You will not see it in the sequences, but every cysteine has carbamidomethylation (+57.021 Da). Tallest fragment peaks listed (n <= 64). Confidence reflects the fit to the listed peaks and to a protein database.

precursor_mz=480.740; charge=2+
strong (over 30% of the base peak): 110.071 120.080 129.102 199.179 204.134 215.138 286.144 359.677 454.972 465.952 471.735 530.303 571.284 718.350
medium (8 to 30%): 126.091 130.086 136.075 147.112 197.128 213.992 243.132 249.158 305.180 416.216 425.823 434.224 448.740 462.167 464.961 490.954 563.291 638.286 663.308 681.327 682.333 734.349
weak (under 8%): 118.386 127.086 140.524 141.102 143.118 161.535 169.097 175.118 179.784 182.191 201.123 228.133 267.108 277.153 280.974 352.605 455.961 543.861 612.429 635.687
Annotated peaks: 147.11 -> y1; 204.13 -> y2; 305.18 -> y3; 434.22 -> y4; 571.28 -> y5; 286.14 -> y5^2; 718.35 -> y6; 359.68 -> y6^2; 416.22 -> y7^2; 243.13 -> b2; 129.10 -> y1-H2O; 130.09 -> y1-NH3; 638.29 -> b5-H2O; 215.14 -> a2; 471.74 -> p-H2O^2; 267.11 -> int HE; 110.07 -> Imm-H; 120.08 -> Imm-F
Shortlist:
1. EIFHETGK [99%]
Molecular formula: C43H65N11O14
Calculated mass: 959.4712 Da
Backbone bonds with an ion: 7 of 7
From protein: WD repeat-containing protein 76 (WDR76, Q9H967)
Precursor neutral mass: 959.465 Da
Order taken from the database: none

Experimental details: Species sampled: Homo sapiens. Precursors were fragmented using HCD.